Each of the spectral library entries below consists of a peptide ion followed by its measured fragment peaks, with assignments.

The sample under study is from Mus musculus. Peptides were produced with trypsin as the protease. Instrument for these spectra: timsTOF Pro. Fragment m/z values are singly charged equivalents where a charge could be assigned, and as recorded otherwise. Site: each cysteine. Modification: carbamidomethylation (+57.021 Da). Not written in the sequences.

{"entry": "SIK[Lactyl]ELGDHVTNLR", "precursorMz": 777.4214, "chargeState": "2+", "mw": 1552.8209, "peakList": [[226.949,25],[439.874,19],[470.232,27],[484.277,26],[503.302,34,"y4"],[530.284,55,"b4"],[550.795,20],[602.370,28,"y5"],[643.370,22,"b5"],[668.779,33],[677.361,90,"y11++"],[734.406,34],[739.419,72,"y6"],[768.907,32,"prec-NH3++"],[779.793,21],[854.455,25,"y7"],[911.477,73,"y8"],[930.482,35],[935.458,16,"b8-NH3"],[938.284,11],[940.894,14],[952.473,22,"b8"],[1024.548,17,"y9"],[1025.531,11],[1029.835,15],[1153.589,28,"y10"],[1154.611,12],[1553.829,999,"prec"]]}
How sure: 0.90

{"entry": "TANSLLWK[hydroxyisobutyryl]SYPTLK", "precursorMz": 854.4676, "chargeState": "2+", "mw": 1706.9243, "peakList": [[287.135,11,"b3"],[317.143,13],[342.201,12],[355.198,10],[361.241,21,"y3"],[374.167,17,"b4"],[411.220,18],[451.229,32],[452.213,14],[458.295,228,"y4"],[459.256,10,"a5"],[469.236,112,"b5-H2O"],[487.251,94,"b5"],[499.287,20],[555.305,22],[565.298,25],[569.315,12],[572.337,18,"a6"],[582.323,36,"b6-H2O"],[583.312,38,"b6-NH3"],[600.335,121,"b6"],[621.359,127,"y5"],[650.395,16],[675.301,10],[708.392,247,"y6"],[732.395,15],[751.381,26],[758.422,12,"a7"],[769.396,43,"b7-NH3"],[786.414,74,"b7"],[809.398,14],[821.914,13],[829.452,10],[831.444,10],[845.630,12],[904.519,12,"y7-H2O"],[922.522,253,"y7"],[982.537,25,"b8-H2O"],[983.523,37,"b8-NH3"],[1000.546,43,"b8"],[1071.552,12],[1087.572,27,"b9"],[1088.555,10],[1108.602,319,"y8"],[1204.631,11],[1215.616,24],[1221.690,182,"y9"],[1232.633,65,"b10-H2O"],[1250.633,39,"b10"],[1334.766,56,"y10"],[1421.808,26,"y11"],[1478.811,25],[1535.830,72,"y12"],[1539.732,13],[1606.883,15,"y13"],[1665.303,12],[1689.913,139],[1704.908,38],[1707.922,999,"prec"],[1711.830,58]]}
How sure: 0.90